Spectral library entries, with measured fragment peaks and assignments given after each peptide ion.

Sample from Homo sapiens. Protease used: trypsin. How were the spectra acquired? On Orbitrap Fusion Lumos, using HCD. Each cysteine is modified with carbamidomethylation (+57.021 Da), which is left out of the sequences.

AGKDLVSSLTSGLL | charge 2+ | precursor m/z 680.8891
1116.589,100 b(12)
120.081,74
584.340,73 b(6)
129.102,47
1098.579,43 b(12)-H2O
143.118,41
549.794,36 b(12)-H2O²⁺
1004.586,36
245.186,35 y(2)
171.113,33
136.076,33
485.272,33 b(5)
871.487,32 b(9)
630.339,29
258.145,28 int(SGL)
132.102,28 y(1)
565.309,27
159.092,27
513.887,25
215.139,23
171.076,22
175.119,21
671.372,20 b(7)
372.188,19 b(4)
201.123,19
758.405,18 b(8)
228.134,18
486.772,18 b(10)²⁺
972.533,18 b(10)
187.144,17
514.552,17
556.346,16 a(6)
359.193,16 int(LTSG)
514.218,16
247.108,16
217.134,16
258.109,15
1229.672,15 b(13)
460.234,14
540.788,14
173.129,14
331.198,14
329.193,14
853.476,14 b(9)-H2O
183.149,14
263.139,13
512.278,13
229.118,13
212.103,13
1017.522,13
628.329,13
1059.568,13 b(11)
178.226,13
211.144,13
228.098,13
502.796,12
242.150,12
497.236,12
497.282,12
652.397,12
155.081,12
284.161,11
389.204,11 int(SSLT)
1080.567,11
Match confidence: 99%

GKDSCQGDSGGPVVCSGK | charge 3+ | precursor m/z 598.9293
551.935,100
373.696,35 y(7)²⁺
746.677,31
770.875,30
550.265,29 y(5)
746.385,28 y(7)
872.493,23
742.365,21
451.196,18 y(4)
358.706,17
436.750,17
860.427,17 y(9)
649.333,16 y(6)
689.987,16
1049.393,14 b(11)
495.246,13
827.398,13
630.311,11
171.076,10
803.407,9 y(8)
155.081,9
629.808,8
546.264,7
732.007,7
517.778,7
689.653,7
175.119,6
178.226,6
947.460,6 y(10)
256.093,6
675.651,6
716.404,6
402.207,5 y(8)²⁺
740.672,5
593.610,5
584.771,5
985.951,5
848.319,5 b(8)
776.388,4
708.995,4
1031.380,4 b(11)-H2O
935.352,4 b(9)
719.849,4
675.316,4
719.348,4
822.357,4
601.295,4
836.872,4
169.133,4
186.124,4 b(2)
556.586,4
992.372,4 b(10)
291.165,4 y(3)
676.272,4 b(6)
560.509,3
590.266,3
556.296,3
593.279,3
693.841,3
470.233,3
626.318,3
836.370,3
1029.484,3
873.403,3
Match confidence: 99%

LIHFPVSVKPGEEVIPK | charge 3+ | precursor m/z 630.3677
244.165,100 y(2)
364.234,66 b(3)
868.477,65 y(8)
285.135,45 int(HF)
745.391,33
1034.605,32
625.319,32 int(PGEEVI)
689.901,32 y(13)²⁺
511.303,30 b(4)
512.235,29 int(PGEEV)
945.506,29
225.098,27
434.742,26 y(8)²⁺
1135.634,24
257.140,22 int(HF-CO)
199.180,21 a(2)
753.416,19 y(7)-H2O
763.434,18 y(14)²⁺
933.558,18
226.155,17 y(2)-H2O
554.978,17 y(15)³⁺
159.092,17
834.490,16
893.522,14 b(8)
413.167,14 int(PGEE)
1056.539,14
1022.550,14
483.308,12 a(4)
875.512,12 b(8)-H2O
170.060,12
1378.793,11 y(13)
620.848,11
721.407,11
1282.704,11
346.224,10 b(3)-H2O
284.124,9 int(PGE)
766.927,9 b(14)²⁺
832.466,9 y(15)²⁺+i
720.404,9
298.119,9
640.331,9
833.487,8
795.453,8
326.146,8
1033.600,8
597.324,8
771.424,8 y(7)
667.356,8
794.454,7 b(7)
1016.595,7
996.571,7 y(9)
649.345,7
776.443,7 b(7)-H2O
831.965,7 y(15)²⁺
707.424,7 b(6)
315.145,7
1182.671,7 y(11)
251.150,6 int(IH)
383.229,6 int(PVSV)
357.250,6 y(3)
426.214,6
710.386,6
932.556,6
284.160,6 int(PVS)
Match confidence: 99%

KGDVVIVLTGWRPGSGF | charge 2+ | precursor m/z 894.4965
1176.616,100 y(11)
1289.700,97 y(12)
1077.548,91 y(10)
964.464,63 y(9)
1388.769,45 y(13)
863.417,42 y(8)
499.288,41 b(5)
612.372,37 b(6)
471.293,35 a(5)
400.219,32 b(4)
711.441,26 b(7)
301.151,25 b(3)
584.377,21 a(6)
464.214,20 y(5)
372.224,18 a(4)
824.524,15 b(8)
1659.886,15 y(16)
1488.840,11 y(14)+i
1487.836,11 y(14)
283.140,11 b(3)-H2O
382.209,10 b(4)-H2O
371.193,10 int(GDVV)
806.395,10 y(7)
620.315,9 y(6)
1324.773,8 b(12)
683.446,8 a(7)
513.303,7
272.124,7 int(GDV)
925.571,7 b(9)
255.145,7
598.357,7
183.149,7
484.277,6
1602.862,6 y(15)
481.277,6 b(5)-H2O
355.198,5
454.266,5
186.124,5 b(2)
567.351,5
885.989,4 p-NH3²⁺
284.124,4 b(3)-NH3
603.291,4 y(6)-NH3
215.139,4 int(LT)
175.119,4
314.171,4 int(DVV)
354.214,4
594.362,3 b(6)-H2O
725.457,3
155.081,3 int(PG)
414.235,3
796.530,3 a(8)
171.076,3
159.092,3 W immonium
383.193,3 b(4)-NH3
213.160,3 int(VI)
226.119,3
199.108,3
885.487,3 p-H2O²⁺
666.420,3
495.293,3
1158.601,3 y(11)-H2O
826.503,3
713.417,3
211.144,3
Match confidence: 99%